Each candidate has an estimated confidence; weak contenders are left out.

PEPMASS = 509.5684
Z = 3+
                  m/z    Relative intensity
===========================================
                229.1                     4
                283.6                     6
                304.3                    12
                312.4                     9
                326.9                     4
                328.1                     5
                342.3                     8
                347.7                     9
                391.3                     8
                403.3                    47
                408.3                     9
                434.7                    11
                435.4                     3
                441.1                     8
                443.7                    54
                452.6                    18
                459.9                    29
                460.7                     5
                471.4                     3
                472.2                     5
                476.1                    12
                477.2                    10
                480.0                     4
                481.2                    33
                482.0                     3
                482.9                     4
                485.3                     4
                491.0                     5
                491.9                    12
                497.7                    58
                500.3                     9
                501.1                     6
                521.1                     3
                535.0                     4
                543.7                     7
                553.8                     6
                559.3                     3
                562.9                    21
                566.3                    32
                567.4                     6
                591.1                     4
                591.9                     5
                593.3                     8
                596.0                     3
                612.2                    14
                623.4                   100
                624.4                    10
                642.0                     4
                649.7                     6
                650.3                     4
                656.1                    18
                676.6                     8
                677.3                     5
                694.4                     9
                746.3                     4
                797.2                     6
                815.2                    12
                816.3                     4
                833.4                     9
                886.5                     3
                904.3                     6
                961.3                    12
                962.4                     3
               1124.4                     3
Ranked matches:
* RM(ox)SGNLASAGSNSMK (90%)
Chemical formula: C58H103N21O23S2; Error: -9.4 ppm; Backbone bonds with an ion: 5 of 14; Termini: one end was not made by the enzyme; Stretches of unproven order: R1-M2, S3-A7, S11-K15
Assignments: 623.4 y6; 443.7 b9-H2O++; 481.2 b10++; 566.3 y5; 452.6 b9++; 612.2 y13++; 304.3 b2; 961.3 b10; 624.4 y6 isotope; 347.7 y7++; 694.4 y7; 312.4 y6++; 833.4 b8; 408.3 b8-H2O++; 567.4 y5 isotope; 746.3 b7; 962.4 b10 isotope; 886.5 b9-H2O

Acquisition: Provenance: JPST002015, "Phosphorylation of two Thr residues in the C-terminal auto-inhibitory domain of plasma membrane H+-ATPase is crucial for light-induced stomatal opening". The sample is from Arabidopsis thaliana. The study asks how blue light activates the plasma membrane H+-ATPase in Arabidopsis guard cells. Guard cell protoplasts pre-illuminated with red light were given a blue light pulse and sampled before and at timepoints after the pulse for phosphoproteome analysis. Site-directed mutants of AHA1 phosphosites were used to test function. Guard cell protoplasts stopped with TCA; urea lysis, reduction/alkylation, Lys-C/trypsin digestion, phosphopeptide enrichment by HAMMOC (lactic acid-modified titania); nanoLC-MS/MS on C18, LTQ-Orbitrap, DDA top-10. Recorded for this sample: material: guard cell protoplasts; extract: phosphopeptides (HAMMOC enrichment). The proteins had been digested by trypsin. Instrument for these spectra: LTQ Orbitrap. Fragment m/z values are accurate only to about 0.5.